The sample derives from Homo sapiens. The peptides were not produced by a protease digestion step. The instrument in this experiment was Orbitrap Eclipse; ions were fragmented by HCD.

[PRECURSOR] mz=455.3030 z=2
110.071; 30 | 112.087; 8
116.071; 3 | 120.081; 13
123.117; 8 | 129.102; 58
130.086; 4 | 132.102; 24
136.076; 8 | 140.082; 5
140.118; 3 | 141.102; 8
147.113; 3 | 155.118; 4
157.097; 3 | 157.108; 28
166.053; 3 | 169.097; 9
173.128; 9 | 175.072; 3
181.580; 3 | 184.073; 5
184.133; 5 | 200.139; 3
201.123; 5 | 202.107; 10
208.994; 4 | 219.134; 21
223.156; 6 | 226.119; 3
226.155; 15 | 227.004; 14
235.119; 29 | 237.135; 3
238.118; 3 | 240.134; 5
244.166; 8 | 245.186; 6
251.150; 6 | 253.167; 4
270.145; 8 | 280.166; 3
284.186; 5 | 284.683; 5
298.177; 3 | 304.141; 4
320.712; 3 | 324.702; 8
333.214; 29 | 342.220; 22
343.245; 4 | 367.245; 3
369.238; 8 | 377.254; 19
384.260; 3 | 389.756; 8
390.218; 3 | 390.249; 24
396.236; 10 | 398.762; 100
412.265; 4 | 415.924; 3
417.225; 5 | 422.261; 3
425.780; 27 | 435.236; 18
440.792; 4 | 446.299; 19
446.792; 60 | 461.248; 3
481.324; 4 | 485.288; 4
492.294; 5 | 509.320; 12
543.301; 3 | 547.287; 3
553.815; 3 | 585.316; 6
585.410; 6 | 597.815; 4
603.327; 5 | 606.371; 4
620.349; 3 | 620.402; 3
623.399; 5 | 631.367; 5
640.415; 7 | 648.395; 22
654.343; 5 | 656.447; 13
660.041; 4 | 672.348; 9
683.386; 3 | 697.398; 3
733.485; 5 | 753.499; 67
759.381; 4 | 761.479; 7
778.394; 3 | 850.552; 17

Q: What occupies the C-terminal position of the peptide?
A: Leucine or isoleucine (L/I).

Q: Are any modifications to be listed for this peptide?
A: No modification to report.

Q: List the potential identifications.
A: RPAALRLL - confident

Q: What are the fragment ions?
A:
132.102: y(1)
245.186: y(2)
585.410: y(5)
656.447: y(6)
753.499: y(7)
377.254: y(7) 2+
396.236: b(4)
509.320: b(5)
333.214: b(6) 2+
389.756: b(7) 2+
384.260: y(3)-NH3
237.135: b(2)-NH3
492.294: b(5)-NH3
648.395: b(6)-NH3
324.702: b(6)-NH3 2+
761.479: b(7)-NH3
481.324: a(5)
446.299: parent-H2O 2+
446.792: parent-NH3 2+
240.134: internal PAA
412.265: internal AALR
112.087: imm R-NH3

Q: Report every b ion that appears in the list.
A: b4, b5, b6 and b7.

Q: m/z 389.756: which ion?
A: What appears at m/z 389.756 is b(7) 2+, namely the first 7 residues (RPAALRL), charge 2+.

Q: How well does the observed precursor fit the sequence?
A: Expected m/z 455.3033; deviation -0.6 ppm.

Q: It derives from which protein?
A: Receptor activity-modifying protein 2 (RAMP2, O60895), residues 21 to 28.